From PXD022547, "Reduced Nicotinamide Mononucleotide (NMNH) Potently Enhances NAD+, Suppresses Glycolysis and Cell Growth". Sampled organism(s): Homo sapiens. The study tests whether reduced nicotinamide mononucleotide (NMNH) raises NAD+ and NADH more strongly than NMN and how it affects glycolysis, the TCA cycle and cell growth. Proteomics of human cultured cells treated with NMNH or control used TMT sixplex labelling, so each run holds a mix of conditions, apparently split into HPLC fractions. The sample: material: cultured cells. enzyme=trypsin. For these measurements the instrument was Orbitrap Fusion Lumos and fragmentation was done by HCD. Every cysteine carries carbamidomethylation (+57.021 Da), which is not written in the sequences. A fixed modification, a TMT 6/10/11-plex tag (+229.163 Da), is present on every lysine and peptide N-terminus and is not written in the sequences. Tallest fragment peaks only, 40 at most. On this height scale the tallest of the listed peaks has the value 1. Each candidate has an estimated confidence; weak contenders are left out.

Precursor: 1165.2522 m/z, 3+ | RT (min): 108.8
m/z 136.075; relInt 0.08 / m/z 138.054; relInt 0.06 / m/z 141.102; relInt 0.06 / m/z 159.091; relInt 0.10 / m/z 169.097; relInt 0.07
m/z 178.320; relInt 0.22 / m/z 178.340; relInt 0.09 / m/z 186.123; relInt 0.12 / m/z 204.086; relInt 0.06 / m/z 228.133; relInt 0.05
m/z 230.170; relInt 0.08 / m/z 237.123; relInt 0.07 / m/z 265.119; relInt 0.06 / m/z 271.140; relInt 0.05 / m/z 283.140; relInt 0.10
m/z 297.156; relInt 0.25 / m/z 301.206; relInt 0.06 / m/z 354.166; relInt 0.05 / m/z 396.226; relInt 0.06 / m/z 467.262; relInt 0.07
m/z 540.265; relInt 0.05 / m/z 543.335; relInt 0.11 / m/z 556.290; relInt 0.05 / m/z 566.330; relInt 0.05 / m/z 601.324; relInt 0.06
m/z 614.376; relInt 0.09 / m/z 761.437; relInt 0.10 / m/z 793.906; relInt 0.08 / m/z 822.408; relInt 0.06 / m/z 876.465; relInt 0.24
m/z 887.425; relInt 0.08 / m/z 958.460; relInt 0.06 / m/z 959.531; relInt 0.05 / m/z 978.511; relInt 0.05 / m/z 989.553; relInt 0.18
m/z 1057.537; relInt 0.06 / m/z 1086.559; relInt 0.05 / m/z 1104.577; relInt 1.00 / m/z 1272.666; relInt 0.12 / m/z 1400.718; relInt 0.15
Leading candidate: ALEAFDLDPAQWGVNVQPYSGSPANLAVYTA (prob. 0.90)
Modifications: only the fixed ones
Theoretical neutral mass: 3492.7404 Da
Mass error: -1.6 ppm
Explained intensity: 74%
Protein match: Serine hydroxymethyltransferase, mitochondrial (SHMT2, P34897)
Termini: one end was not made by the enzyme
Residues the ladder does not order: L2-E3, P9-A10, W12-V28, Y29-A31
Peak identities:
mz,ion
136.075,immonium Y
141.102,PA-CO internal
159.091,immonium W
169.097,PA internal
228.133,VQ internal
230.170,tag ion
237.123,YT-CO internal
265.119,YT internal
271.140,GVN internal
283.140,PAN internal
297.156,PAQ internal
301.206,b1
354.166,y3
396.226,PANL internal
467.262,PANLA internal
543.335,b3
566.330,PANLAV internal
614.376,b4
761.437,b5
876.465,b6
989.553,b7
1086.559,b8-H2O
1104.577,b8
1272.666,b10
1400.718,b11